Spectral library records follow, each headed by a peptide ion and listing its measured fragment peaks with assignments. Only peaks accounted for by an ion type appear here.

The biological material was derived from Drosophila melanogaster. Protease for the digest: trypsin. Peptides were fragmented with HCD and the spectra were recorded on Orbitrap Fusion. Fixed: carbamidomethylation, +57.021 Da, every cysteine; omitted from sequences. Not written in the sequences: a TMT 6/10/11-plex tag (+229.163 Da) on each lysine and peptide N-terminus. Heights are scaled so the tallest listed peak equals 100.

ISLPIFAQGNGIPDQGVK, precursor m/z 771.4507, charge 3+
120.081	75	F immonium
172.072	13	int. GN
185.092	5	int. PD-CO
191.118	3	int. FA-CO
200.103	9	int. AQ
213.087	9	int. PD
219.112	10	int. FA
229.093	18	int. GNG
230.170	24	cleaved tag
257.124	4	int. AQG
315.259	4	a1
341.146	6	int. PDQ
343.254	12	b1
347.172	3	int. FAQ
357.151	8	int. QGNG
358.212	4	int. PIF
371.168	3	int. AQGN
376.275	43	y1
398.167	3	int. PDQG
430.286	22	b2
436.756	11	y6++
475.345	9	y2
515.374	11	a3
525.361	7	b3-H2O
532.366	32	y3
543.370	68	b3
640.424	15	b4
643.398	11	y4-NH3
660.424	30	y4
725.511	14	a5
753.507	82	b5
775.450	15	y5
872.505	100	y6
872.579	11	a6
900.575	31	b6
971.612	21	b7
1099.674	5	b8
1100.674	6	b8 13C
Probability correct: 99%

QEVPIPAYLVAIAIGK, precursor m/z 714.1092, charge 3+
136.076	99	Y immonium
230.170	42	cleaved tag
332.161	21	int. PAY
376.276	66	y1
433.298	72	y2
546.382	40	y3
586.340	48	b3
617.417	19	y4
730.503	19	y5
796.475	100	b5
801.540	13	y6
964.569	36	b7
965.573	37	b7 13C
1127.631	23	b8
Probability correct: 99%

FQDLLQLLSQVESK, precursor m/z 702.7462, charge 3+
120.081	100	F immonium
200.139	18	int. QV-CO
216.097	7	int. SQ
228.134	17	int. QV
230.170	26	cleaved tag
242.149	14	int. LQ
376.276	21	y1
463.307	50	y2
505.294	7	b2
574.341	10	y3-H2O
592.350	63	y3
620.323	53	b3
691.417	27	y4
733.407	85	b4
846.490	40	b5
906.510	25	y6
974.553	63	b6
1087.630	12	b7
1088.640	16	b7 13C
Probability correct: 99%

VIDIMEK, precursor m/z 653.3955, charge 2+
230.170	100	cleaved tag
301.243	20	a1
329.238	32	b1
376.275	24	y1
414.328	5	a2
442.323	9	b2
505.318	9	y2
557.349	64	b3
636.358	12	y3
670.433	15	b4
749.442	20	y4
801.472	5	b5
864.470	12	y5
930.519	4	b6
977.554	17	y6
Probability correct: 99%

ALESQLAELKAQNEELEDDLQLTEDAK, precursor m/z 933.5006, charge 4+
197.128	7	int. LT-H2O
201.087	8	int. AE
214.155	9	int. QL-CO
215.139	13	int. LT
225.123	9	int. LE-H2O
230.170	65	cleaved tag
231.097	8	int. TE
242.150	12	int. QL
243.134	11	int. LE
244.093	10	int. NE
301.207	14	b1
342.093	7	int. EDD-H2O
360.103	7	int. EDD
373.135	8	int. NEE
376.275	67	y1
414.291	13	b2
447.313	81	y2
543.335	31	b3
562.339	75	y3
630.367	9	b4
673.373	7	y4-H2O
691.381	59	y4
758.424	58	b5
771.468	98	b10++
792.429	100	y5
806.988	48	b11++
871.016	70	b12++
887.505	13	y6-H2O
905.514	38	y6
928.037	30	b13++
942.549	13	b7
992.558	32	b14++
1016.544	8	y7-NH3
1033.571	11	y7
1048.569	9	b15-NH3++
1057.081	64	b15++
1071.589	17	b8
1113.621	28	b16++
1178.141	13	b17++
1235.656	9	b18++
1284.667	13	b19-NH3++
1293.170	61	b19++
1349.712	8	b20++
1350.213	15	b20++ 13C
3355.740	12	b26
Probability correct: 99%